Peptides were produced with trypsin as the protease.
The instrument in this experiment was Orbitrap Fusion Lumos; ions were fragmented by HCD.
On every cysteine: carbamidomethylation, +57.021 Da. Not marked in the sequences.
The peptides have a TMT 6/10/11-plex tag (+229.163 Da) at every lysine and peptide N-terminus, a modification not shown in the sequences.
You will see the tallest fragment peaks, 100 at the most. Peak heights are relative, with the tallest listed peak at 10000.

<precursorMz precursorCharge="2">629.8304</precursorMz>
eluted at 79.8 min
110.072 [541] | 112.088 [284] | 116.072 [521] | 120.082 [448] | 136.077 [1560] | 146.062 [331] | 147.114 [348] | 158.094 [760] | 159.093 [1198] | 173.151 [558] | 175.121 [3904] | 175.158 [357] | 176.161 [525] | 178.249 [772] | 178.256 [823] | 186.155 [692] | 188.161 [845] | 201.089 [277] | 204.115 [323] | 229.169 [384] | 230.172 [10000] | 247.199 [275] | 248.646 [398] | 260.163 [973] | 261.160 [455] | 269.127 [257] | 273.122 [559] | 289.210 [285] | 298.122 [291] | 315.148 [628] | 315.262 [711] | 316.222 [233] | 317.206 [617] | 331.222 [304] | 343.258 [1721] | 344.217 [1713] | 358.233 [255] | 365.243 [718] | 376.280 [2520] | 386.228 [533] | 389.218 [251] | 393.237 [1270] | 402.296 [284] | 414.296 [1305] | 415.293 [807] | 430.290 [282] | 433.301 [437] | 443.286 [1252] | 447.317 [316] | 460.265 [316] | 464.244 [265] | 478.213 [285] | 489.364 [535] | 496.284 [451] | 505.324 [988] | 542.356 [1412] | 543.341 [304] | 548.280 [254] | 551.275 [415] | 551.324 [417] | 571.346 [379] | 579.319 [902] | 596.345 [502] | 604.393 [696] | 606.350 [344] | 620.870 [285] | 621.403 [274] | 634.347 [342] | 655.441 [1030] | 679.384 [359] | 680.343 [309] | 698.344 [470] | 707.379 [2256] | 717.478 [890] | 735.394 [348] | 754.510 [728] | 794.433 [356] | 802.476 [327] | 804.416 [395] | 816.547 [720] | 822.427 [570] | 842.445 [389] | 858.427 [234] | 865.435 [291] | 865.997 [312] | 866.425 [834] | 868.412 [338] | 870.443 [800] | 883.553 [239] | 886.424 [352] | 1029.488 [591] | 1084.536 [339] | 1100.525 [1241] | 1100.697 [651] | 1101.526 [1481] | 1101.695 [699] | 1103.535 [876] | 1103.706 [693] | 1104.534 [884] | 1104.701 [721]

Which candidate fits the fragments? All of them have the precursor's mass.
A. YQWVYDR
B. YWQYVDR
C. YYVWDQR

B fits best. How many b and y ions match? 5 for A, 9 for B and 4 for C.

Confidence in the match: good
Fragment matches: 230.172 -> whole tag | 175.121 -> y1 | 707.379 -> b3 | 136.077 -> imm(Y) | 393.237 -> b1 | 159.093 -> imm(W) | 579.319 -> b2 | 866.425 -> y6 | 870.443 -> b4 | 158.094 -> y1-NH3 | 365.243 -> a1 | 273.122 -> y2-NH3 | 551.324 -> a2 | 842.445 -> a4 | 679.384 -> a3 | 1084.536 -> b6 | 680.343 -> y5 | 478.213 -> internal WQY | 112.088 -> imm(R-NH3) | 389.218 -> y3